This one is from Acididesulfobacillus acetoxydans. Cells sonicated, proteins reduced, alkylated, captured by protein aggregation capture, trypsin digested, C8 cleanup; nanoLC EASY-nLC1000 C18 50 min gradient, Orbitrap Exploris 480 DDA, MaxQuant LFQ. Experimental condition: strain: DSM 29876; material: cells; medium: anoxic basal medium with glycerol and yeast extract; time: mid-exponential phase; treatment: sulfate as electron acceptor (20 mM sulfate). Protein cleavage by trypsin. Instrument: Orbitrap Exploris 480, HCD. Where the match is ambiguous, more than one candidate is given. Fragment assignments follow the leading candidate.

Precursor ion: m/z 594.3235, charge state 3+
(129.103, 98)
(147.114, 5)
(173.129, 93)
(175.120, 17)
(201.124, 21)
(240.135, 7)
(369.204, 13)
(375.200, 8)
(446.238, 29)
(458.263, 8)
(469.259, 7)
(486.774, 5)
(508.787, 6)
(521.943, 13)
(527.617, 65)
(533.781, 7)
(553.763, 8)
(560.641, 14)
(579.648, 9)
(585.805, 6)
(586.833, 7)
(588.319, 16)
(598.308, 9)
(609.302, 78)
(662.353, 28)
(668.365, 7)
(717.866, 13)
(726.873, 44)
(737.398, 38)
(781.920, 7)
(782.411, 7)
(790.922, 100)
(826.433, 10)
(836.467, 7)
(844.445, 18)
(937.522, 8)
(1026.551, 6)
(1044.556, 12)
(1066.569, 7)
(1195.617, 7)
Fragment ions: 173.129: a2; 175.120: y1; 201.124: b2; 369.204: y6(2+); 375.200: y3; 446.238: y4; 458.263: b4; 469.259: y8(2+); 527.617: y13(3+); 533.781: y9(2+); 560.641: y14(3+); 586.833: b10(2+); 588.319: precursor-H2O(3+); 598.308: y10(2+); 609.302: y5; 662.353: y11(2+); 668.365: b11(2+); 717.866: y12-H2O(2+); 726.873: y12(2+); 737.398: y6; 781.920: y13-H2O(2+); 782.411: y13-NH3(2+); 790.922: y13(2+); 826.433: b7-H2O; 836.467: y7; 844.445: b7; 937.522: y8; 1026.551: b9-H2O; 1044.556: b9; 1066.569: y9
Putative peptide: TVKEKEETVKYAAER
Estimated confidence: 99%
Chemical formula: C77H129N21O27
Monoisotopic mass: 1779.9367 Da
Precursor mass error: +6.7 ppm
Matched intensity: 81%
Backbone bonds with an ion: 13 of 14
Protein: Protein GrpE (grpE, A0A8S0VVF0)
Position in protein: 143-157
Observed mass: 1779.949 Da